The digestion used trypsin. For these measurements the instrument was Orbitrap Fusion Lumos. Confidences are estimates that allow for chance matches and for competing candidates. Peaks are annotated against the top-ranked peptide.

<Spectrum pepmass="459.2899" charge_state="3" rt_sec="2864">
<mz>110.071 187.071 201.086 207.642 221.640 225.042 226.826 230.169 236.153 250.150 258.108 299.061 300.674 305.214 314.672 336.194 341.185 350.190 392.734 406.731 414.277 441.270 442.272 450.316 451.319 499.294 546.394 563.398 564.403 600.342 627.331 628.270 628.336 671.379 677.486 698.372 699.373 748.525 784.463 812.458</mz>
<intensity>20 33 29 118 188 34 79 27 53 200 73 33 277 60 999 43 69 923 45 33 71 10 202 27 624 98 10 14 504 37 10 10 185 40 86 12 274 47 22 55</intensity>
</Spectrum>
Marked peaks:
314.672 b3++
350.190 b4++
451.319 y1
564.403 y2
699.373 b4
442.272 b1
250.150 b2++
221.640 b1++
628.336 b3
499.294 b2
677.486 y3
258.108 internal-GEA
414.277 a1
341.185 b4-H2O++
305.214 whole tag
812.458 b5
748.525 y4
671.379 a4
600.342 a3
187.071 internal-GE
406.731 b5++
201.086 internal-EA
784.463 a5
110.071 imm H
546.394 y2-H2O
Candidates, best first:
  [+304.2071]-HGEALLK[+304.2071], 99%
Theoretical neutral mass: 1374.8480 Da | Explained intensity: 86% | Bond coverage: 6 of 6 | Neutral mass: 1374.848 Da | Residues the ladder does not order: none